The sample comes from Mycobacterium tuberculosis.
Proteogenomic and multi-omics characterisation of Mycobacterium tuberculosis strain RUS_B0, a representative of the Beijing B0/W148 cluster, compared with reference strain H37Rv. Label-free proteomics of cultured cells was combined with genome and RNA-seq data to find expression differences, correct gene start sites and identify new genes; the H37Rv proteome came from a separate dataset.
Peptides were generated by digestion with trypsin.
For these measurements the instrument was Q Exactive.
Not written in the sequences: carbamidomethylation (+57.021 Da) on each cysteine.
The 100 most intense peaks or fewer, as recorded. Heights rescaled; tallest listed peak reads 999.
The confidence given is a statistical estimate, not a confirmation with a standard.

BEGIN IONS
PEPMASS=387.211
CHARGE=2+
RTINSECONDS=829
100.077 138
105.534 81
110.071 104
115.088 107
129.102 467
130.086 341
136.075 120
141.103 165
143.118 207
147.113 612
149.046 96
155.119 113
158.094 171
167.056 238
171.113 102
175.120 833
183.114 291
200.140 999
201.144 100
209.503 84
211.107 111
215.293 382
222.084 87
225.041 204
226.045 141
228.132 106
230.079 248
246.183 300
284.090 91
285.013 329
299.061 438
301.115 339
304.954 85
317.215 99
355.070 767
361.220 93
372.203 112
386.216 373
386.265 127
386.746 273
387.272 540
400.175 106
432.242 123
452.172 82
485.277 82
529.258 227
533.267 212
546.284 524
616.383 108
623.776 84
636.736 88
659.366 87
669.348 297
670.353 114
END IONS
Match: NLNDAVK
Conf.: high
Close rivals: none in contention
PTMs: none
Monoisotopic mass: 772.4079 Da
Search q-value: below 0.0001
Source protein: Uncharacterized oxidoreductase Rv1543 (Rv1543, P9WGS1)
Position in protein: 46-52
Protein's organism: Mycobacterium tuberculosis
Identified fragments: y(1)-H2O 129.102, y(1)-NH3 130.086, y(1) 147.113, a(2) 200.140, a(2)+i 201.144, b(2)-NH3 211.107, b(2) 228.132, y(2) 246.183, y(3) 317.215, y(4) 432.242, y(5)-NH3 529.258, y(5) 546.284, y(6) 659.366